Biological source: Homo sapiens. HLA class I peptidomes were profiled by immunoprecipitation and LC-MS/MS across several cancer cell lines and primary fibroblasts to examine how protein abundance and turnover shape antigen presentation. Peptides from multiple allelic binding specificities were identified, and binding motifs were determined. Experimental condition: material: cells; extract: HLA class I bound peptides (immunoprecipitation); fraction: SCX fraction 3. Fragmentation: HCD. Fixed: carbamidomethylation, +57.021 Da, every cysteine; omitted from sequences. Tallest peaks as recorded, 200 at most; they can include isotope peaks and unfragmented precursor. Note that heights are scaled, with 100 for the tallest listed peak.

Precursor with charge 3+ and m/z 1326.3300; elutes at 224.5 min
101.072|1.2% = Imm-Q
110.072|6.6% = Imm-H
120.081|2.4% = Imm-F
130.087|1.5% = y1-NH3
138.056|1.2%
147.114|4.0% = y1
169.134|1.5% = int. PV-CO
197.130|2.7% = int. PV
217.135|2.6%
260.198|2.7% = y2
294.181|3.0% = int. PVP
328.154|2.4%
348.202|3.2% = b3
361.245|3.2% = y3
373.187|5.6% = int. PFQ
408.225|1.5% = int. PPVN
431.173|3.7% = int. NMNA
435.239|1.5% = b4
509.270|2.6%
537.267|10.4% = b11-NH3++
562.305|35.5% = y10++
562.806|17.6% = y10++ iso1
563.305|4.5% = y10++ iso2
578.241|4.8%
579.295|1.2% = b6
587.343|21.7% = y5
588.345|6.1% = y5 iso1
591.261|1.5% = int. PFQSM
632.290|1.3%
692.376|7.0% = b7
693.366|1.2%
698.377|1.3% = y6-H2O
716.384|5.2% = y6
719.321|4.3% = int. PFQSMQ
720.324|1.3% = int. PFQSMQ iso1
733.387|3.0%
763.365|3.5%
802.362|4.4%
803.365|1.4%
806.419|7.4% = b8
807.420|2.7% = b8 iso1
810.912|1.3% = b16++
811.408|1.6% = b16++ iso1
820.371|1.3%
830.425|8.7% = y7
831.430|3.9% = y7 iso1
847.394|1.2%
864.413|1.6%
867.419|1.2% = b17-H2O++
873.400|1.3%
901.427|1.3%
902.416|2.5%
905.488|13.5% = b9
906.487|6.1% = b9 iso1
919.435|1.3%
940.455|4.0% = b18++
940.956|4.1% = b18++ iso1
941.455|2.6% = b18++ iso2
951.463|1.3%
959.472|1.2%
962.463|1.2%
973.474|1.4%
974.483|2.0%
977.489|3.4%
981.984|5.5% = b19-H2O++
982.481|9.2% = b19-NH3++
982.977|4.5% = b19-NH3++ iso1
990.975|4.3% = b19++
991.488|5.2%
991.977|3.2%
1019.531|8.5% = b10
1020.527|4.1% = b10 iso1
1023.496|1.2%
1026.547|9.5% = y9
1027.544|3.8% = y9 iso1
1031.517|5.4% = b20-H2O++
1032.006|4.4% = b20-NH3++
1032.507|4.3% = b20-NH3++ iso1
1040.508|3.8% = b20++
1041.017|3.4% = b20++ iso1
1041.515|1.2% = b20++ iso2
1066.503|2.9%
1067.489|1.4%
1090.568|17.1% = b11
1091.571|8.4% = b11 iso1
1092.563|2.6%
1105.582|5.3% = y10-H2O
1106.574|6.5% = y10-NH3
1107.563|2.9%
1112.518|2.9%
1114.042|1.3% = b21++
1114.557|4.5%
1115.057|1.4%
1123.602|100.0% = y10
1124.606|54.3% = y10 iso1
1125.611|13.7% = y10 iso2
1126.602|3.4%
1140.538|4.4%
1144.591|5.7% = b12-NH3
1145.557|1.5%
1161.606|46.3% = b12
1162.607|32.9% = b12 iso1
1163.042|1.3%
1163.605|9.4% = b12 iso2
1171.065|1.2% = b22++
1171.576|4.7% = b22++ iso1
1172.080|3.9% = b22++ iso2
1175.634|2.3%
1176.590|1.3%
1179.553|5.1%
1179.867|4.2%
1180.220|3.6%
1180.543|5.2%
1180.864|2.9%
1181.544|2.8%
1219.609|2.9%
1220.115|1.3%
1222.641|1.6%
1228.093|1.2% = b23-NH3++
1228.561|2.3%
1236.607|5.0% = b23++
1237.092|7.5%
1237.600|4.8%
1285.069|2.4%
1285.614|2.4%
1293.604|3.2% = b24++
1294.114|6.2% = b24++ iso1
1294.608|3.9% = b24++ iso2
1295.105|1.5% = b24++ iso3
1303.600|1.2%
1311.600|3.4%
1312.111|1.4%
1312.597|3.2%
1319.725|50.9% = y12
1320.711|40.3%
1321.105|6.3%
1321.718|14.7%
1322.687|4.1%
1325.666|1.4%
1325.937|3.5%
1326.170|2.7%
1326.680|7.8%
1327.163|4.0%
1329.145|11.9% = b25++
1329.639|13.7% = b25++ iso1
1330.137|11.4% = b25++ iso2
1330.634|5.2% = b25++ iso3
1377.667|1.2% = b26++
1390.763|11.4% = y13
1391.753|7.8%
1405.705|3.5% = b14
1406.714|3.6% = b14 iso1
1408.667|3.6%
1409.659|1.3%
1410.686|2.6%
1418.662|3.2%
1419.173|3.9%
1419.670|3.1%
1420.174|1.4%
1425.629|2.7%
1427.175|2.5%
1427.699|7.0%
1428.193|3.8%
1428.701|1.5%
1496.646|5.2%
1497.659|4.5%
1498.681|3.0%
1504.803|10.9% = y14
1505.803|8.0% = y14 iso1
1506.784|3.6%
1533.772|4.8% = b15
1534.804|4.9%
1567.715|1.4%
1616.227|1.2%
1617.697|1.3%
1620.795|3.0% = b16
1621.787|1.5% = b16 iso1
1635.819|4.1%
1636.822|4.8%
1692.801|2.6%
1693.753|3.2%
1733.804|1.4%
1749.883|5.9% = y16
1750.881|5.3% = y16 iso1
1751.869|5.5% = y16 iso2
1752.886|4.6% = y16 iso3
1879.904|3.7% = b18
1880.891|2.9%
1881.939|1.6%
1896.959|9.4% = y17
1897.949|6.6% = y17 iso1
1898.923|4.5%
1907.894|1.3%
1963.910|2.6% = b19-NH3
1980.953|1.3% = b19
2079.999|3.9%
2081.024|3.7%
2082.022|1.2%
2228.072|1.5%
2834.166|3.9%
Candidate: PLHSSGINVNAAPFQSMQTVFNMNAPVPPVNEPETLK via the M+1 peak
How sure: likely, 80%
Also possible: PLHSSGINVNAAPFQSMQ(deam)TVFNMNAPVPPVNEPETLK [unlikely, 5%]; none of these [unlikely, 15%]
The extra dalton could be deamidation or an isotope peak.
Protein: Caprin-1 (CAPRIN1, Q14444); Species: Homo sapiens; Neutral mass: 3975.968 Da (M+1 peak)